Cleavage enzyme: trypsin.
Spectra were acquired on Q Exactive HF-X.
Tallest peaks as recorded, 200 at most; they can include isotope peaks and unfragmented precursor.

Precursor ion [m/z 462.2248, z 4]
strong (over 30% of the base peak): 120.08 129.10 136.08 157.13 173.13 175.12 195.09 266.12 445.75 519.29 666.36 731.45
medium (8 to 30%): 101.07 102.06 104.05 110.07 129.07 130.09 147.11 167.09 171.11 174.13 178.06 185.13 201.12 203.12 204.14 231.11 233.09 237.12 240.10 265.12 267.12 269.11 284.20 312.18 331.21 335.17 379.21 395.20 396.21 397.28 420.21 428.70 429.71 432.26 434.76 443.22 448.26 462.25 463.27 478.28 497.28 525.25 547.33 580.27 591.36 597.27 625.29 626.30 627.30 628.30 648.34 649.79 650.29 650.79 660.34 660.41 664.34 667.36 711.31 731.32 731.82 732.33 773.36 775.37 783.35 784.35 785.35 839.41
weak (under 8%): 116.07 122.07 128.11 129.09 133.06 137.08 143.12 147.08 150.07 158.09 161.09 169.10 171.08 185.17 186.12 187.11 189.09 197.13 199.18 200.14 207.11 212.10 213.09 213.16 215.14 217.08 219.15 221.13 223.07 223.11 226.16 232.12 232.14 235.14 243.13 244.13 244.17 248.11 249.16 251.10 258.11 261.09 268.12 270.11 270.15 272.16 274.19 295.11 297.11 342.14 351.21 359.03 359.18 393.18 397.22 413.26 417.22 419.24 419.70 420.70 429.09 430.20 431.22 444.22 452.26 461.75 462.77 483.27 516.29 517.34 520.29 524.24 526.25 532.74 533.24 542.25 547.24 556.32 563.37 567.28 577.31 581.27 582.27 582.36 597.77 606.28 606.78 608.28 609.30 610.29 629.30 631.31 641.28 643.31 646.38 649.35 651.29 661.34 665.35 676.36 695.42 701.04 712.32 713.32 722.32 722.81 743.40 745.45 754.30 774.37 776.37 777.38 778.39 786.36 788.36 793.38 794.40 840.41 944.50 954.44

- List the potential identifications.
  #1 TVAIYSEQDKMHMHR | 99%

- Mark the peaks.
    173.13 a2
  136.08 imm Y
  175.12 y1
  649.79 y10^2
  731.32 y11^2
  201.12 b2
  731.82 y11^2 isotope
  110.07 imm H
  101.07 imm Q
  650.29 y10^2 isotope
  104.05 imm M
  711.31 y5
  580.27 y4
  732.33 y11^2 2nd isotope
  284.20 int. VAI
  102.06 imm E
  443.22 y3
  650.79 y10^2 2nd isotope
  312.18 y2
  625.29 b11-NH3^2
  174.13 a2 isotope
  597.27 y9-H2O^2
  420.21 y6^2
  839.41 y6
  533.24 y8-NH3^2
  954.44 y7
  158.09 y1-NH3
  444.22 y3 isotope
  606.28 y9^2
  532.74 y8-H2O^2
  712.32 y5 isotope
  137.08 imm Y isotope
  840.41 y6 isotope
  272.16 b3
  244.17 a3
  722.81 y11-NH3^2
  606.78 y9^2 isotope
  651.29 y10^2 3rd isotope
  641.28 y10-NH3^2
  597.77 y9-H2O^2 isotope
  722.32 y11-H2O^2

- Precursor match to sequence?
  The error is +2.1 ppm relative to the theoretical m/z of 462.2238.